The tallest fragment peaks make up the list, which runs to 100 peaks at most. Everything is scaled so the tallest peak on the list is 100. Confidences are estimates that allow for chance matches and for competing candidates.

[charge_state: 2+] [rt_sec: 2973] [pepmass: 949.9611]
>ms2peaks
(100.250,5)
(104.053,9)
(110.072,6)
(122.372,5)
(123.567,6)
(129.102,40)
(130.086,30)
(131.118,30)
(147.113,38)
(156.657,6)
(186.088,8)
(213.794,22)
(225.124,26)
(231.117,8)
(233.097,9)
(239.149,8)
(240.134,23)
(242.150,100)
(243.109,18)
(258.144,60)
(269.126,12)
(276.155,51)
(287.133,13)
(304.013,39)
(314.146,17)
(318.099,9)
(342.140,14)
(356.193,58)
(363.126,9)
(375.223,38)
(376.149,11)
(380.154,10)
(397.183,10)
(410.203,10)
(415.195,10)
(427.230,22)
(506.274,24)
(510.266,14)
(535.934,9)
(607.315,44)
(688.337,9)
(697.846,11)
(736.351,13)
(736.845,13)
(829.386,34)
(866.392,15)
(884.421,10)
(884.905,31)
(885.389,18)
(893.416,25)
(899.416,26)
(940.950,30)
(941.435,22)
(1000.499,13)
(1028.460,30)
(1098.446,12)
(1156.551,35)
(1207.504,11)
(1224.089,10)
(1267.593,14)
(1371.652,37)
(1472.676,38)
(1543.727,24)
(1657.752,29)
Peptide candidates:
  IQNATSQKEYETMVEK, probability 99%
Modifications: none; Theoretical neutral mass: 1897.9091 Da; Bonds covered: 13 of 15; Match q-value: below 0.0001; Source protein: anthranilate synthase (trpE_2, A0AAI8MLN8); Species: Helicobacter cinaedi; Residues whose order the peaks leave open: S6-Q7, T12-M13
Fragment matches:
104.05	immonium M
129.10	y1-18
130.09	y1-17
147.11	y1
186.09	internal NA
225.12	b2-17
231.12	internal MV
233.10	internal TM
242.15	b2
243.11	internal QN
258.14	y2-18
269.13	internal NAT-18
276.16	y2
287.13	internal NAT
314.15	internal QNA
356.19	b3
375.22	y3
410.20	b4-17
415.20	internal QNAT
427.23	b4
510.27	b5-18
607.32	y5
688.34	b12-18^2+
736.35	y6
736.85	y12^2+
829.39	y14^2+
884.42	y15-18^2+
884.91	y15-17^2+
893.42	y15^2+
899.42	y7
940.95	precursor-18^2+
941.44	precursor-17^2+
1000.50	b9
1028.46	y8
1156.55	y9
1267.59	y10-17
1371.65	y11
1472.68	y12
1543.73	y13
1657.75	y14

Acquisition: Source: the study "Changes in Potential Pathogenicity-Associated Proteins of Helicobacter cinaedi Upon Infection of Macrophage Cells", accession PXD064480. Sample organism: Helicobacter cinaedi CCUG 18818 = ATCC BAA-847. Sample conditions: strain: ATCC BAA-847. Peptides were generated by digestion with trypsin. The mass spectrometer used for acquisition was Q Exactive HF.